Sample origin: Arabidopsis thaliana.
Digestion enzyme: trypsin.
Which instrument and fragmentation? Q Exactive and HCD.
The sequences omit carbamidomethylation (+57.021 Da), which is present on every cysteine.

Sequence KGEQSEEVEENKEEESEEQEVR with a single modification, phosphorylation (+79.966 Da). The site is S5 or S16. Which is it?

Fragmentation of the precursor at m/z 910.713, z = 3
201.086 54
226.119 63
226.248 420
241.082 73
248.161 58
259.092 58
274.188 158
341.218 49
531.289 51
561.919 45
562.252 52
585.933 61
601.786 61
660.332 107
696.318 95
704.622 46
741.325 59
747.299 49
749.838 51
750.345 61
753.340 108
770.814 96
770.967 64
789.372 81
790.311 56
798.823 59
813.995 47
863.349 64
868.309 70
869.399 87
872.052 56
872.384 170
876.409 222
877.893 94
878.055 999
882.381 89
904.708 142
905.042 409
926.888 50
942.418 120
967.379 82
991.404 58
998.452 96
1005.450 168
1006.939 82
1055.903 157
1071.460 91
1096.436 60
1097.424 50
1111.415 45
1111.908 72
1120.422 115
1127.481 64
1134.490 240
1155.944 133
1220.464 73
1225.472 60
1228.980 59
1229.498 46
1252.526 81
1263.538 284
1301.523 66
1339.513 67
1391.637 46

The modification is placed on S5, which gives KGEQS(+79.97)EEVEENKEEESEEQEVR. Agreement with y7 at 876.409, y9 at 1134.490 and y10 at 1263.538 is found for S5 but not for S16.

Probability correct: 99%
Fragment annotation: 878.055 prec-H3PO4 3+, 905.042 prec-NH3 3+, 1263.538 y10, 1134.490 y9, 876.409 y7, 1005.450 y8, 274.188 y2, 904.708 prec-H2O 3+, 1155.944 b19-NH3 2+, 753.340 y12 2+, 660.332 y5, 998.452 b9-H3PO4, 696.318 y11 2+, 882.381 y14 2+, 869.399 b8-H3PO4, 967.379 b8, 789.372 y6, 1252.526 y21-H3PO4 2+, 241.082 int EE-H2O, 1220.464 b20-NH3 2+, 868.309 b7, 1339.513 b11, 1301.523 y21 2+, 863.349 b14 2+, 1127.481 b10-H3PO4, 750.345 b13-H3PO4 2+ isotope, 1225.472 b10, 1228.980 b20 2+, 798.823 b13 2+, 259.092 int EE, 790.311 b13-NH3 2+, 749.838 b13-H3PO4 2+, 531.289 y4, 1391.637 y11